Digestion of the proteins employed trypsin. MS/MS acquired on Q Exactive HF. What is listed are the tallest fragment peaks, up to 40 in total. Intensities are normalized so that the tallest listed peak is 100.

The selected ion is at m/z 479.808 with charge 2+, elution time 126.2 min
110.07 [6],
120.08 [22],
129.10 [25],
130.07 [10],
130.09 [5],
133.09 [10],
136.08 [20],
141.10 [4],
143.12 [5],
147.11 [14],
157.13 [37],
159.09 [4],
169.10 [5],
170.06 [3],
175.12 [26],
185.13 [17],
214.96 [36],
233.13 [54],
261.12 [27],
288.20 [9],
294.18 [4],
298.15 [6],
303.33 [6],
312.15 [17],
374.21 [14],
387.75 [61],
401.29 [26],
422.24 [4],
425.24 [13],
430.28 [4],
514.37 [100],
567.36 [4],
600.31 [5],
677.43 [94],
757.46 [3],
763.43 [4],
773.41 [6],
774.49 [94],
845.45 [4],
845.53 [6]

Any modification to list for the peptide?
Nope.

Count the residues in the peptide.
8 residues.

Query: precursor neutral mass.
The value is 957.601 Da, the product of (m/z − 1.00728) and 2.

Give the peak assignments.
136.08: immonium Y
141.10: internal AP-CO
157.13: a2+
169.10: internal AP
175.12: y1+
185.13: b2+
233.13: internal PY-CO
261.12: internal PY
288.20: y2+
374.21: internal PYL
387.75: y6++
401.29: y3+
514.37: y4+
677.43: y5+
757.46: y6-NH3+
774.49: y6+
845.53: y7+

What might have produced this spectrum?
IAPYLLLR
Confidence: near certain, 99%